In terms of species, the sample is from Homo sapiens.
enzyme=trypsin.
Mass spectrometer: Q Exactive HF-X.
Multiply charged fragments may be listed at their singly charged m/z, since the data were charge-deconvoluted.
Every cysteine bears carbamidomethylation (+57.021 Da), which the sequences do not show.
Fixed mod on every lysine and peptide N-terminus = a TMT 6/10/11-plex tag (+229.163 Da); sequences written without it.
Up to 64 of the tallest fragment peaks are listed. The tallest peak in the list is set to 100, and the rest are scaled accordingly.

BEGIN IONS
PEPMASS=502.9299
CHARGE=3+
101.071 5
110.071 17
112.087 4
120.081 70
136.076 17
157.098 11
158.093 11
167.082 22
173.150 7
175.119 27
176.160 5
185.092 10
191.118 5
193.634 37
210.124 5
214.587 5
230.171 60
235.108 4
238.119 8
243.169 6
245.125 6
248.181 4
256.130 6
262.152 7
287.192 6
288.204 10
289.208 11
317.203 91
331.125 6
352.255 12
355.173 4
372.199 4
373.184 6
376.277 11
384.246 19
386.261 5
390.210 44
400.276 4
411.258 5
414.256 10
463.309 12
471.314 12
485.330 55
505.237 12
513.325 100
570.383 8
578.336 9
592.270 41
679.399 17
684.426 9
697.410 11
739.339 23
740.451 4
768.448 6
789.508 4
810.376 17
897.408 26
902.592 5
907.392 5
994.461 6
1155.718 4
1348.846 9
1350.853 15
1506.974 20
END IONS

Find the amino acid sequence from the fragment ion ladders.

The precursor m/z of 502.9299 at charge 3+ translates to a neutral mass of 1505.768 Da.

y ladder, starting at 19.018 for water plus a proton, read from the C-terminus:
y1 175.119: +156.101 = R
y2 262.152: +87.033 = S
y3 390.210: +128.058 = Q
y4 505.237: +115.027 = D
y5 592.270: +87.033 = S
y6 739.339: +147.069 = F
y7 810.376: +71.037 = A
y8 897.408: +87.032 = S
y9 994.461: +97.053 = P
Interval from the last y ion to the full peptide (MH+): 512.31 = perhaps P + W, after taking off the terminal +229.16 (order unknown)

b-ion series, N-terminus onward, starting at 1.007 (a proton):
b1 317.203: +316.196 = S with the terminal +229.16
b2 414.256: +97.053 = P
b3 513.325: +99.069 = V
b5 697.410: +184.085 = perhaps P + S (order unknown)
b6 768.448: +71.038 = A

matched_peptide = SPVPSAFSDQSR; calculated_mass = 1505.768 Da.

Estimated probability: 99%
Peak labels:
| m/z | ion |
|---|---|
| 513.33 | b3 |
| 317.20 | b1 |
| 120.08 | Imm-F |
| 230.17 | whole tag |
| 485.33 | a3 |
| 390.21 | y3 |
| 592.27 | y5 |
| 175.12 | y1 |
| 897.41 | y8 |
| 739.34 | y6 |
| 167.08 | int(PS-H2O) |
| 810.38 | y7 |
| 679.40 | b5-H2O |
| 505.24 | y4 |
| 697.41 | b5 |
| 289.21 | a1 |
| 157.10 | int(PS-CO) |
| 158.09 | y1-NH3 |
| 185.09 | int(PS) |
| 414.26 | b2 |
| 238.12 | int(PSA-H2O) |
| 262.15 | y2 |
| 245.13 | y2-NH3 |
| 994.46 | y9 |
| 373.18 | y3-NH3 |
| 768.45 | b6 |
| 256.13 | int(PSA) |
| 331.13 | int(SDQ) |
| 101.07 | Imm-Q |
| 386.26 | a2 |
| 112.09 | Imm-R-NH3 |
| 740.45 | a6 |
| 372.20 | y3-H2O |
| 235.11 | int(FS) |